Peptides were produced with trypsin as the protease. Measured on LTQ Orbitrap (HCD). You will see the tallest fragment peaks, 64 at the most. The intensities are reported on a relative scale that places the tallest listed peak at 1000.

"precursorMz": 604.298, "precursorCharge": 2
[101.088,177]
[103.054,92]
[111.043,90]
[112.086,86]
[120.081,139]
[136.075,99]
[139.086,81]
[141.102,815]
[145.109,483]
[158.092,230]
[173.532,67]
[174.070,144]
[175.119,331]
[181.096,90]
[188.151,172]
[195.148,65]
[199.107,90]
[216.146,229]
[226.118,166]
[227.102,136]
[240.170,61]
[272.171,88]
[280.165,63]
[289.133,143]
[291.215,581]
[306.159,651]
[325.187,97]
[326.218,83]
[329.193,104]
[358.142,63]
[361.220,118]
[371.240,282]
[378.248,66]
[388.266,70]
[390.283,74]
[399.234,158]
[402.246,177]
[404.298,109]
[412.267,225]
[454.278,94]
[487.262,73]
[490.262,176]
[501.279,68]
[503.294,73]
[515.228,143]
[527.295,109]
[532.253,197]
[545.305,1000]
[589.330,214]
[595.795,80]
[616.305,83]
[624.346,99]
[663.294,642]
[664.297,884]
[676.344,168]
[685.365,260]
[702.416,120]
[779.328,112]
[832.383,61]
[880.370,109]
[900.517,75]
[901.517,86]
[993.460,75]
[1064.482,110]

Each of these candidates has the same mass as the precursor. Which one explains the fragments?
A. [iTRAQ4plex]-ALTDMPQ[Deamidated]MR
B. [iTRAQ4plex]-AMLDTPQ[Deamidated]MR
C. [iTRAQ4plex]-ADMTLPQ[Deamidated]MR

[iTRAQ4plex]-ALTDMPQ[Deamidated]MR, option A.

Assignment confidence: high, 98%
Peak annotations:
m/z 545.305: b4
m/z 306.159: y2
m/z 663.294: y5
m/z 145.109: whole tag
m/z 175.119: y1
m/z 158.092: y1-NH3
m/z 216.146: b1
m/z 412.267: b3-H2O
m/z 532.253: y4
m/z 188.151: a1
m/z 676.344: b5
m/z 289.133: y2-NH3
m/z 515.228: y4-NH3
m/z 527.295: b4-H2O
m/z 112.086: R-NH3 immonium
m/z 358.142: MPQ[Deamidated] internal